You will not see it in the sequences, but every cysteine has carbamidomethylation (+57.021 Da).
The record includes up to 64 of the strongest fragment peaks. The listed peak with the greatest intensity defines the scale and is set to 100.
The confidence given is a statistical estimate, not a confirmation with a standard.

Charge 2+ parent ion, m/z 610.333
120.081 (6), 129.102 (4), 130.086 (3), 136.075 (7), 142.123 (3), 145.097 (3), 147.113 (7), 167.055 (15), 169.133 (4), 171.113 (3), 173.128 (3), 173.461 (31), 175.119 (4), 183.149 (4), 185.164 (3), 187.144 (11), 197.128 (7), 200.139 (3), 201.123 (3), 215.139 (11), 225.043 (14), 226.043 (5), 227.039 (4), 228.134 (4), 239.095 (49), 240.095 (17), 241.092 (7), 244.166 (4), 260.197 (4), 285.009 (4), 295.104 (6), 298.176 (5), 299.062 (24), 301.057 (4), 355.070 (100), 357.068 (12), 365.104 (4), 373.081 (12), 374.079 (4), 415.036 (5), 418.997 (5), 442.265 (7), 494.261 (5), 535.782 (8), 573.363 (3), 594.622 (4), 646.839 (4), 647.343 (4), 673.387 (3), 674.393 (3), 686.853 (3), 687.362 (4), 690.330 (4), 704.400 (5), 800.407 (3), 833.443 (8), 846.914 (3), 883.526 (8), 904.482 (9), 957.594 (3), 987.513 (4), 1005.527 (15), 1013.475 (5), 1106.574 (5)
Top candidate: no reliable match
Neutral mass: 1218.651 Da

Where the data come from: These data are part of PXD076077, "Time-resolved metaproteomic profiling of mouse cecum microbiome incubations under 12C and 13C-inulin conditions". Cleavage enzyme: trypsin. MS instrument: Orbitrap Fusion | fragmentation: HCD.